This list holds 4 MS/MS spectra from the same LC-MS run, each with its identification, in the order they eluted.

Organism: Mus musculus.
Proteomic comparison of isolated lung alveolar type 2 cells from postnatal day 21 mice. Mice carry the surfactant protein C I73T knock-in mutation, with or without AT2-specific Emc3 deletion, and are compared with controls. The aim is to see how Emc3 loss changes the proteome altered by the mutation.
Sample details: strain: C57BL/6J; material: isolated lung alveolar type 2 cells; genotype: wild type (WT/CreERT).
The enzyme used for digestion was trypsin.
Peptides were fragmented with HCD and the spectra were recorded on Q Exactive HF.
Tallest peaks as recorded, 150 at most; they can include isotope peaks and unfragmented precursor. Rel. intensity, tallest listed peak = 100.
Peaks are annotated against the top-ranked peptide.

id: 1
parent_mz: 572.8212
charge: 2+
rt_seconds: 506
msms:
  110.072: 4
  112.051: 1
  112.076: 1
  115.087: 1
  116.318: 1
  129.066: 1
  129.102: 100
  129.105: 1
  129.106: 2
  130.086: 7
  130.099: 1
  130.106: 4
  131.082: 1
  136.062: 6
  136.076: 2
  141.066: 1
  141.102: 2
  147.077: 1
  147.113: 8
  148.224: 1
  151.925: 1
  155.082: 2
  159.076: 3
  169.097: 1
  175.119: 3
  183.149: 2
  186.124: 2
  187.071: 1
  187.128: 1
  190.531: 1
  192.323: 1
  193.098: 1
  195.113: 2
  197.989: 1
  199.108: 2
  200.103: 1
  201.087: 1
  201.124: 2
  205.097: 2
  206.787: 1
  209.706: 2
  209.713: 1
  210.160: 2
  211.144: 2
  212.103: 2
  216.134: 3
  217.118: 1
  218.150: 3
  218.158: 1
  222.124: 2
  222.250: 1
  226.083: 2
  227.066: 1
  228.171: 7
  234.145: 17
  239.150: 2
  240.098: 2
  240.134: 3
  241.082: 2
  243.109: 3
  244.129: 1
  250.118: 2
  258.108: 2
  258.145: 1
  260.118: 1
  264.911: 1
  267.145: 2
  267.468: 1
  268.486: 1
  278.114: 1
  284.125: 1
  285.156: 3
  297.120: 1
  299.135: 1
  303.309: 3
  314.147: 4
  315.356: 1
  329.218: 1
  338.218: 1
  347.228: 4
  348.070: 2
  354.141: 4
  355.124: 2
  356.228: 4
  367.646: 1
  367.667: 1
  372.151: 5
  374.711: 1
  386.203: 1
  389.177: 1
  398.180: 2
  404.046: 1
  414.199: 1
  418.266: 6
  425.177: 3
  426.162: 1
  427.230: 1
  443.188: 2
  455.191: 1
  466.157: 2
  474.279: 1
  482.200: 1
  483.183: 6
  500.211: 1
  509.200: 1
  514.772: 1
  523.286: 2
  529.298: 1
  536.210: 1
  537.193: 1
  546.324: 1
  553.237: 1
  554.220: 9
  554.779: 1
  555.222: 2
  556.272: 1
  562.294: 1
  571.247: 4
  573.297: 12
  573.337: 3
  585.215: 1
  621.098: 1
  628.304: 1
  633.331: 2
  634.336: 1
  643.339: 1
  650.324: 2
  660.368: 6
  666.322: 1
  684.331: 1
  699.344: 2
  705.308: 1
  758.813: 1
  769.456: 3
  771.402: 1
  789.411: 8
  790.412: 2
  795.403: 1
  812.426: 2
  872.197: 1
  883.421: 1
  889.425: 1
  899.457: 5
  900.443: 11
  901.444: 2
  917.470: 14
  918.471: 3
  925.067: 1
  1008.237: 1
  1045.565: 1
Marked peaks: 129.102 -> y1-H2O, 234.145 -> y2, 917.470 -> y8, 900.443 -> y8-NH3, 147.113 -> y1, 789.411 -> y7, 228.171 -> b2, 130.086 -> y1-NH3, 660.368 -> y6, 418.266 -> y4, 372.151 -> int QEN, 899.457 -> y8-H2O, 347.228 -> y3, 314.147 -> int NQA, 354.141 -> int QEN-H2O, 356.228 -> b3, 216.134 -> y2-H2O, 918.471 -> y8 isotope, 901.444 -> y8-NH3 isotope, 790.412 -> y7 isotope, 443.188 -> int ENQA, 523.286 -> y9++, 211.144 -> b2-NH3, 210.160 -> b2-H2O, 1045.565 -> y9, 386.203 -> y7-H2O++, 329.218 -> y3-H2O, 771.402 -> y7-H2O, 529.298 -> y5-NH3, 514.772 -> y9-NH3++, 643.339 -> y6-NH3, 546.324 -> y5, 427.230 -> int NQAL, 500.211 -> int QENQ, 338.218 -> b3-H2O, 217.118 -> y2-NH3
Leading candidate: VKQENQALSK
Assignment confidence: very strong
Runners-up: nothing close

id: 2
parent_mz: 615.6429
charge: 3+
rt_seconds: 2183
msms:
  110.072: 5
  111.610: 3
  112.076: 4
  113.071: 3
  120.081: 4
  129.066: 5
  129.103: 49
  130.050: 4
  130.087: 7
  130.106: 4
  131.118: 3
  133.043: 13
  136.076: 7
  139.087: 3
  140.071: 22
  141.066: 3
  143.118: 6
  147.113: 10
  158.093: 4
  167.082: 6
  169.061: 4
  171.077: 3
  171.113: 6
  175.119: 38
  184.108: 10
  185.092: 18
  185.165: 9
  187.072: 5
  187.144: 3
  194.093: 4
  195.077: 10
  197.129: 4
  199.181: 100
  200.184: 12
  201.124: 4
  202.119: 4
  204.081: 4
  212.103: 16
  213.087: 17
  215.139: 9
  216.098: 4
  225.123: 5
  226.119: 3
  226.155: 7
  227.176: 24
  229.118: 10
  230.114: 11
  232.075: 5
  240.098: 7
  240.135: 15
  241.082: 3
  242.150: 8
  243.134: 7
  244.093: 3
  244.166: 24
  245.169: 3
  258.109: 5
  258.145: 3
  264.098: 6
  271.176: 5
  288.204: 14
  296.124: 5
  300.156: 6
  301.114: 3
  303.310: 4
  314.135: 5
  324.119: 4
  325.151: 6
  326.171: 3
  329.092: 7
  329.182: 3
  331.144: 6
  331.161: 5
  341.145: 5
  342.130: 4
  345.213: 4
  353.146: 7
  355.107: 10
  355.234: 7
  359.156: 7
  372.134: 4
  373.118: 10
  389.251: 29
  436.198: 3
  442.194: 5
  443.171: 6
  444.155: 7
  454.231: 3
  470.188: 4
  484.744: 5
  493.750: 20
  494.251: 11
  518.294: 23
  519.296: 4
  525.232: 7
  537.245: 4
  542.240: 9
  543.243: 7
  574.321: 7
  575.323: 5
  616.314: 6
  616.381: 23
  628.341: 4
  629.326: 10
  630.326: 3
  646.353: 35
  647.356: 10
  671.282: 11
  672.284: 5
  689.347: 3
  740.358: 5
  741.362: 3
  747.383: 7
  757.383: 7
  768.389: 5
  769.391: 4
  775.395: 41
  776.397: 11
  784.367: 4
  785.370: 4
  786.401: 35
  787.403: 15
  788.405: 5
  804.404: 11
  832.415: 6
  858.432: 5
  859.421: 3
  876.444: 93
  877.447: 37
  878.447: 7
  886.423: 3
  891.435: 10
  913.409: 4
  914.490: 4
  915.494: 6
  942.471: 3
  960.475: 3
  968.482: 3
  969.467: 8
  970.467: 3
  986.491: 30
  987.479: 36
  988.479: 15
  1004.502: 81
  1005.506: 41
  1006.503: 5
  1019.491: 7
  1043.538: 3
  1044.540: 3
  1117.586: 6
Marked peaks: 129.103 -> y1-H2O, 786.401 -> y7, 244.166 -> y2, 213.087 -> b2-NH3, 212.103 -> b2-H2O, 787.403 -> y7 isotope, 133.043 -> imm(C(cam)), 671.282 -> b6-H2O, 230.114 -> b2, 373.118 -> b3-NH3, 147.113 -> y1, 542.240 -> b5-H2O, 574.321 -> y5, 444.155 -> b4-NH3, 226.155 -> y2-H2O, 130.087 -> y1-NH3, 443.171 -> b4-H2O, 672.284 -> b6-H2O isotope, 575.323 -> y5 isotope, 788.405 -> y7 2nd isotope, 768.389 -> y7-H2O, 785.370 -> b7-H2O isotope, 784.367 -> b7-H2O, 914.490 -> y8, 345.213 -> y3, 202.119 -> a2, 769.391 -> y7-H2O isotope, 130.106 -> y1-H2O isotope, 372.134 -> b3-H2O, 913.409 -> b8-H2O, 1044.540 -> y9 isotope, 245.169 -> y2 isotope, 1043.538 -> y9, 689.347 -> y6
Leading candidate: QTC(cam)AVELEKPDTQTPK
Assignment confidence: strong
Runners-up: nothing close

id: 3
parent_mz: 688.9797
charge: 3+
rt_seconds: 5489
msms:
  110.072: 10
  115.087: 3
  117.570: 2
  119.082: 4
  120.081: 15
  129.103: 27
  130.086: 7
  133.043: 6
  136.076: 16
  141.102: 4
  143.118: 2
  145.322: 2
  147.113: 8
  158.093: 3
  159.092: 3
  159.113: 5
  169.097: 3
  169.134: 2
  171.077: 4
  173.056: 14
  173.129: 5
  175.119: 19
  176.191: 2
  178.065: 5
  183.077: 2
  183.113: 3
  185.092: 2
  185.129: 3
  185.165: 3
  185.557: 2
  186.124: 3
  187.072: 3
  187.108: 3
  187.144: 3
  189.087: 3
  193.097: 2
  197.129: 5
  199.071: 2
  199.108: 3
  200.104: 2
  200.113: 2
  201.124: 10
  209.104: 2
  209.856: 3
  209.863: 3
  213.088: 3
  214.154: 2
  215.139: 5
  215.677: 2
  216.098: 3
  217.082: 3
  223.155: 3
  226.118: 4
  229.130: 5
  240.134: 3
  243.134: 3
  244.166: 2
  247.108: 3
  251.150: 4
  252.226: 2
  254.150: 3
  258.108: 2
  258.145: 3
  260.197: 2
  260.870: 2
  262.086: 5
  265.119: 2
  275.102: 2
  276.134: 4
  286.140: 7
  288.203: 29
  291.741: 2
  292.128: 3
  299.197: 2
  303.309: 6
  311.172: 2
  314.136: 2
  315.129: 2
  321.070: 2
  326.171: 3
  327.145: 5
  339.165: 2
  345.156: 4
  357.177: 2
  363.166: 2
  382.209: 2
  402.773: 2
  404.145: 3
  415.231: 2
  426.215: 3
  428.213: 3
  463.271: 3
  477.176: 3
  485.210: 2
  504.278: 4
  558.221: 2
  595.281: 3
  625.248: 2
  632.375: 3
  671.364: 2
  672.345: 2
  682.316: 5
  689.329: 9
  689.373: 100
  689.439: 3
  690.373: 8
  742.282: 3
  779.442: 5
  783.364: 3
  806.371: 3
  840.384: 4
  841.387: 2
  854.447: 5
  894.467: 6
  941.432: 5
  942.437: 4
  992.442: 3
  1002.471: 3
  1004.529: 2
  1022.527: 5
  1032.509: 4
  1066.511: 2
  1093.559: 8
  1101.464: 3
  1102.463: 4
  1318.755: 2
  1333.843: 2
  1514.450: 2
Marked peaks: 175.119 -> y1, 120.081 -> imm(F), 133.043 -> imm(C(cam)), 682.316 -> y6, 941.432 -> y9, 262.086 -> b2, 942.437 -> y9 isotope, 840.384 -> y8, 1102.463 -> y10 isotope, 783.364 -> y7, 477.176 -> b4, 1101.464 -> y10, 158.093 -> y1-NH3, 595.281 -> y5, 841.387 -> y8 isotope
Leading candidate: TC(cam)TNFQVLC(cam)TGTSGFSER
Assignment confidence: strong
Runners-up: nothing close

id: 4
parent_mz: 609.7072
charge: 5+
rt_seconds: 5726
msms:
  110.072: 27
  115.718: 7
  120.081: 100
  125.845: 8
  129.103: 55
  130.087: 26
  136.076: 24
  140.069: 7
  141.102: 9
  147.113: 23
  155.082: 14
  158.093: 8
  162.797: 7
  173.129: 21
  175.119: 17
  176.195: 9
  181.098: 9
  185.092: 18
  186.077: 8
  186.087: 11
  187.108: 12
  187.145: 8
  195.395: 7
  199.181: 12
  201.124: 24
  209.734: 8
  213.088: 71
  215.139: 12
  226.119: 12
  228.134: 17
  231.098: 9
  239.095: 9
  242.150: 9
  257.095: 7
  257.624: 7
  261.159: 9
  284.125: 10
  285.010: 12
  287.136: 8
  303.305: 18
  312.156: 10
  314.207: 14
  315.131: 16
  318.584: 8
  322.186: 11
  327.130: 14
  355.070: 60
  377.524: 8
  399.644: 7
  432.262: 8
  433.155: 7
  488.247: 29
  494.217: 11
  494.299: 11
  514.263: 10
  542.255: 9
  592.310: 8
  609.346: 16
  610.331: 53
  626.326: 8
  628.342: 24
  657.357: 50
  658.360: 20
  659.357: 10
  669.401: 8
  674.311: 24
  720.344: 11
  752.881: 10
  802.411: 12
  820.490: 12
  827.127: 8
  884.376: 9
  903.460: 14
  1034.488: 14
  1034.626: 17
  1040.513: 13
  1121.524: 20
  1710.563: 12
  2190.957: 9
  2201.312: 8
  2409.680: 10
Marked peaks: 120.081 -> imm(F), 488.247 -> y4, 110.072 -> imm(H), 674.311 -> y6, 175.119 -> y1, 315.131 -> b4, 903.460 -> y8, 1040.513 -> y9, 802.411 -> b8, 186.087 -> b3, 494.217 -> int PQMH, 312.156 -> int PDV, 752.881 -> y13++, 284.125 -> int APD, 514.263 -> a6, 542.255 -> b6, 158.093 -> a3, 287.136 -> y2-NH3
Leading candidate: GGAEVQIFAPDVPQMHVIDHTKGEPSER
Assignment confidence: strong
Runners-up: nothing close